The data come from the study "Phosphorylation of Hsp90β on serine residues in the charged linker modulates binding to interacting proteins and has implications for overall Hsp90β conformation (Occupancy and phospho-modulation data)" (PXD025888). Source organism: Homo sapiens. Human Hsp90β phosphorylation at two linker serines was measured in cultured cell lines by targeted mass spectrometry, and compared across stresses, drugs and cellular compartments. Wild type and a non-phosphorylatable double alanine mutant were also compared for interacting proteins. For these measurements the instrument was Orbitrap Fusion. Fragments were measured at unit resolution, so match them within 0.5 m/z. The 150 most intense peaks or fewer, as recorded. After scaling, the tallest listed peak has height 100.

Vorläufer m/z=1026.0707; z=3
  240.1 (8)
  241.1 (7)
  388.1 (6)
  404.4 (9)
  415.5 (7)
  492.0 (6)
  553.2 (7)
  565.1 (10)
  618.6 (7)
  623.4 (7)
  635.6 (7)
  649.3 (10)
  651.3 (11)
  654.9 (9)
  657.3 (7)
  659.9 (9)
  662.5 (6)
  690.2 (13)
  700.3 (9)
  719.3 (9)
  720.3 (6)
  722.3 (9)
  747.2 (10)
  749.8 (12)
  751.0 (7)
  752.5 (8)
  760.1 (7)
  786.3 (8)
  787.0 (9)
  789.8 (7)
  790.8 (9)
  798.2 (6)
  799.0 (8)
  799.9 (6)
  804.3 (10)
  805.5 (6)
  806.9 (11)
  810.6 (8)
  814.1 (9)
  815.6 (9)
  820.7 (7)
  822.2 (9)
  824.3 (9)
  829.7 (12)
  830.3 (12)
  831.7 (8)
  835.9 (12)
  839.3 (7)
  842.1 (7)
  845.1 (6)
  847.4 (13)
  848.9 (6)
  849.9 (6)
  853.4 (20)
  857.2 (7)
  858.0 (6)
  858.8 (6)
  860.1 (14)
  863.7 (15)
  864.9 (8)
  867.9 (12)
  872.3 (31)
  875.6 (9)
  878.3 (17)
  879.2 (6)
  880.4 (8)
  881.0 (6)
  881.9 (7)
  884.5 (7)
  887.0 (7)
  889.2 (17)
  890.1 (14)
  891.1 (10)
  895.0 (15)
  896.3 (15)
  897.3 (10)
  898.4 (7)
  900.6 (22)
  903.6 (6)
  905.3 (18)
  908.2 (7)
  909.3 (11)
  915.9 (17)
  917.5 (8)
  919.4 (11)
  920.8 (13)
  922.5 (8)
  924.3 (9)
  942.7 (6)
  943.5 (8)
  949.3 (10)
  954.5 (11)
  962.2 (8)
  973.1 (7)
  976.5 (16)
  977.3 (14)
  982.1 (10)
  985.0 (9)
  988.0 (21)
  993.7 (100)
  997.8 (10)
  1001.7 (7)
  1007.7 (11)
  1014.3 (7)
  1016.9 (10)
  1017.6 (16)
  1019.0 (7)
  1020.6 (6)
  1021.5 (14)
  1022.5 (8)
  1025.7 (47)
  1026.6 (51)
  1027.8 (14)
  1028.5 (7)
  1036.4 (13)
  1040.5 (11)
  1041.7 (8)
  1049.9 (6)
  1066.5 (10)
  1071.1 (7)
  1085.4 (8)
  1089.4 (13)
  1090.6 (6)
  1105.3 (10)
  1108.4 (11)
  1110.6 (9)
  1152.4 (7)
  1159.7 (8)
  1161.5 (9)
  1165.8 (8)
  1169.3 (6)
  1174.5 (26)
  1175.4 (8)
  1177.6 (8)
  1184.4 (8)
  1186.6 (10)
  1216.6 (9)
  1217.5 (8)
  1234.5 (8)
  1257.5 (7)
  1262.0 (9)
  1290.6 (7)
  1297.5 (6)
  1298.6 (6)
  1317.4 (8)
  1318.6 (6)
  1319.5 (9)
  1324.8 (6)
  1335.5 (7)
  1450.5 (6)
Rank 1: KAQEAEAQS[Phospho]EDDDEDTEEEQGEEKEK
Assignment confidence: probable, 95%
Close rivals: none
Modifications: phosphorylation on S9
Chemical formula: C117H183N32O63P
Theoretical neutral mass: 3075.1837 Da
Precursor mass error: +2.1 ppm
Share of listed intensity explained: 14%
Protein: Nucleolar MIF4G domain-containing protein 1 (NOM1, Q5C9Z4)
Organism: Homo sapiens
Neutral mass: 3075.190 Da
Fragment assignments: 404.4 y3; 657.3 b6; 662.5 y5; 719.3 y6; 814.1 b14^2+; 847.4 y7; 905.3 y15^2+; 976.5 y8; 993.7 p-H3PO4^3+; 1066.5 b19-H3PO4^2+; 1152.4 b10; 1234.5 y10; 1335.5 y11; 1450.5 y12